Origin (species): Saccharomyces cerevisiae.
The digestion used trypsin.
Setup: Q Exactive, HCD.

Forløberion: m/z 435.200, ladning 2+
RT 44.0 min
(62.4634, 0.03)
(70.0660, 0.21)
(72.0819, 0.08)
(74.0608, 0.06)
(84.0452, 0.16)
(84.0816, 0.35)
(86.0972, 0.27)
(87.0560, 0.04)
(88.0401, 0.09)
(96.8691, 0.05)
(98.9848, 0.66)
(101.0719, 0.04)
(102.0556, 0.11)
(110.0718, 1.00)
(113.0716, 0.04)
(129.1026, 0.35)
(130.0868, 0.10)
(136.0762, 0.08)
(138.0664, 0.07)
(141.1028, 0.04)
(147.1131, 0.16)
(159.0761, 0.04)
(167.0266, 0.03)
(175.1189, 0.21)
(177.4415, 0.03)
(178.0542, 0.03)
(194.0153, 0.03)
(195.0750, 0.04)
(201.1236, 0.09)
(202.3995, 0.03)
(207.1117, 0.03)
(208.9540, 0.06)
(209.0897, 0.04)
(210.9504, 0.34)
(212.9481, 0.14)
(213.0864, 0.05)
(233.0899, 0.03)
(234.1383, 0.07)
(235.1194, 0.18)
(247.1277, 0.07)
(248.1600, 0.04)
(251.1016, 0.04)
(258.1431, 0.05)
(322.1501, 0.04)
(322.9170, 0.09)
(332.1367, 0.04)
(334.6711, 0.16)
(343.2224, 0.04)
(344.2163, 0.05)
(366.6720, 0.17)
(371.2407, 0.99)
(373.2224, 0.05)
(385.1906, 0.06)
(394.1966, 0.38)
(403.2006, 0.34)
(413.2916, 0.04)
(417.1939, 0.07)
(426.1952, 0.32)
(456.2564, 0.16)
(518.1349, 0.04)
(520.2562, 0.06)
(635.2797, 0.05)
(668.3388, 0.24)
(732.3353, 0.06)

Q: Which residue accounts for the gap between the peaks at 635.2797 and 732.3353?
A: Here the gap is 97.0556, a match for proline (P) with its residue mass of 97.0528.

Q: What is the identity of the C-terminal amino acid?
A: R, arginine.

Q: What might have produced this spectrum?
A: HPDM[Oxidation]PTR 99%

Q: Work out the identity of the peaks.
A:
70.0660 imm. P
74.0608 imm. T
88.0401 imm. D
110.0718 imm. H
175.1189 y1
235.1194 b2
322.1501 a3
332.1367 b3-H2O
334.6711 y6-CH4SO++
366.6720 y6++
373.2224 y3
403.2006 parent-CH4SO++
426.1952 parent-H2O++
456.2564 y4-CH4SO
520.2562 y4
635.2797 y5
668.3388 y6-CH4SO
732.3353 y6